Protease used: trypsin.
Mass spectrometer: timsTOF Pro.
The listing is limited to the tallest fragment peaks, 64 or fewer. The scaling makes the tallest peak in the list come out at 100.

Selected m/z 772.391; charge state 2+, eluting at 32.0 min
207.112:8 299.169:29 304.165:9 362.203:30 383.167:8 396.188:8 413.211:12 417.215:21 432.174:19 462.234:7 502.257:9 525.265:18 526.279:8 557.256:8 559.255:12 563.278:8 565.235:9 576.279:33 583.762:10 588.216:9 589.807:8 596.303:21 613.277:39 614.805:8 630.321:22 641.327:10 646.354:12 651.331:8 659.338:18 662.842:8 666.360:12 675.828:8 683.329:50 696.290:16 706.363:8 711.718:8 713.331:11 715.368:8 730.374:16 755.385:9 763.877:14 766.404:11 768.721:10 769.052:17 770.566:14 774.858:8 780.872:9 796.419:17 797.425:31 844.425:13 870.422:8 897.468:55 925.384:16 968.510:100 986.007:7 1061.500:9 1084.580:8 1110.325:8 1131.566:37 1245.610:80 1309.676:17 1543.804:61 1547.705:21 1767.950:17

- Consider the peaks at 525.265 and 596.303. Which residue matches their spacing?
  The gap amounts to 71.038; the matching residue is alanine (A) at residue mass 71.037.

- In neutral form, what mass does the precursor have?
  1542.767 Da, calculated as (m/z − 1.00728) × 2.

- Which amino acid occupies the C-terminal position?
  Lysine (K)

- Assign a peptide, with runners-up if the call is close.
    NAINYATISAYGGTK	99%

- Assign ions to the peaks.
  299.169 b3
362.203 y4
396.188 b4-NH3
413.211 b4
462.234 int. AINY
525.265 y5
559.255 b5-NH3
576.279 b5
596.303 y6
683.329 y7
706.363 y14-H2O²⁺
715.368 y14²⁺
763.877 precursor-NH3²⁺
796.419 y8
844.425 b8-NH3
897.468 y9
968.510 y10
1131.566 y11
1245.610 y12

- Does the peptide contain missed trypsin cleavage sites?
  No site was missed.

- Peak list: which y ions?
  y4, y5, y6, y7, y8, y9, y10, y11, y12 and y14.